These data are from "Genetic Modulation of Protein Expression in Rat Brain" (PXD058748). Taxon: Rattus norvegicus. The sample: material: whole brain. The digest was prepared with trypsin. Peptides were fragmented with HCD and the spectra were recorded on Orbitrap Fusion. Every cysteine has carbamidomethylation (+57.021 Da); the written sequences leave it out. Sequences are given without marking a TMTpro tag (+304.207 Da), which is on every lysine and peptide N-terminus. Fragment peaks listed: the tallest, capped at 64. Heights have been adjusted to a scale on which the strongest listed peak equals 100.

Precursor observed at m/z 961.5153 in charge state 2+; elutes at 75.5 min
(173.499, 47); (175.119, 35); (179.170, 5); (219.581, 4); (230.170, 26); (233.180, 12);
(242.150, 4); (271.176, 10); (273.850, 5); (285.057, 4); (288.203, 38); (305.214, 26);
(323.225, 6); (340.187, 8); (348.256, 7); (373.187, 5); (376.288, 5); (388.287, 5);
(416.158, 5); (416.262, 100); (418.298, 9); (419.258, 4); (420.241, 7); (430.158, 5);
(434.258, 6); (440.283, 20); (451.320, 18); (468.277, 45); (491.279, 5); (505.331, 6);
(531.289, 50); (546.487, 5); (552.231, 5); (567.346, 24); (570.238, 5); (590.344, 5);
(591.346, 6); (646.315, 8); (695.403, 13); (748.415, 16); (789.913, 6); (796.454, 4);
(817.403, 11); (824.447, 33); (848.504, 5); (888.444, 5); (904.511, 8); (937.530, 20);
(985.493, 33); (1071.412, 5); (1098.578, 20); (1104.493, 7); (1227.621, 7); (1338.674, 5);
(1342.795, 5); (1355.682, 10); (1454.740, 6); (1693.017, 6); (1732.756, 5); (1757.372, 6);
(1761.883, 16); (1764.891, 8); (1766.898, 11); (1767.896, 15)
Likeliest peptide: YVQELPLEDDGALR
Chance of being right: 0.99
PTMs: only the fixed ones; Explained intensity: 60%; Bonds covered: 11 of 13; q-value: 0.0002; From protein: von Willebrand factor A domain-containing protein 5A (Vwa5al1, D4A1U8); Species: Rattus norvegicus; Stretches of unproven order: L7-E8, G11-A12
Peak annotations:
(173.499, 47) "n/a"; (175.119, 35) "y1"; (179.170, 5) "n/a"; (219.581, 4) "n/a"; (230.170, 26) "n/a"; (233.180, 12) "n/a";
(242.150, 4) "internal-GAL"; (271.176, 10) "y2-NH3"; (273.850, 5) "n/a"; (285.057, 4) "n/a"; (288.203, 38) "y2"; (305.214, 26) "cleaved tag";
(323.225, 6) "n/a"; (340.187, 8) "internal-ELP"; (348.256, 7) "n/a"; (373.187, 5) "n/a"; (376.288, 5) "n/a"; (388.287, 5) "n/a";
(416.158, 5) "n/a"; (416.262, 100) "y4"; (418.298, 9) "n/a"; (419.258, 4) "n/a"; (420.241, 7) "n/a"; (430.158, 5) "n/a";
(434.258, 6) "n/a"; (440.283, 20) "a1"; (451.320, 18) "n/a"; (468.277, 45) "b1"; (491.279, 5) "n/a"; (505.331, 6) "n/a";
(531.289, 50) "y5"; (546.487, 5) "n/a"; (552.231, 5) "n/a"; (567.346, 24) "b2"; (570.238, 5) "internal-PLEDD"; (590.344, 5) "n/a";
(591.346, 6) "n/a"; (646.315, 8) "y6"; (695.403, 13) "b3"; (748.415, 16) "n/a"; (789.913, 6) "n/a"; (796.454, 4) "a4";
(817.403, 11) "n/a"; (824.447, 33) "b4"; (848.504, 5) "n/a"; (888.444, 5) "y8"; (904.511, 8) "n/a"; (937.530, 20) "b5";
(985.493, 33) "y9"; (1071.412, 5) "n/a"; (1098.578, 20) "y10"; (1104.493, 7) "n/a"; (1227.621, 7) "y11"; (1338.674, 5) "n/a";
(1342.795, 5) "n/a"; (1355.682, 10) "y12"; (1454.740, 6) "y13"; (1693.017, 6) "n/a"; (1732.756, 5) "n/a"; (1757.372, 6) "n/a";
(1761.883, 16) "n/a"; (1764.891, 8) "n/a"; (1766.898, 11) "n/a"; (1767.896, 15) "n/a"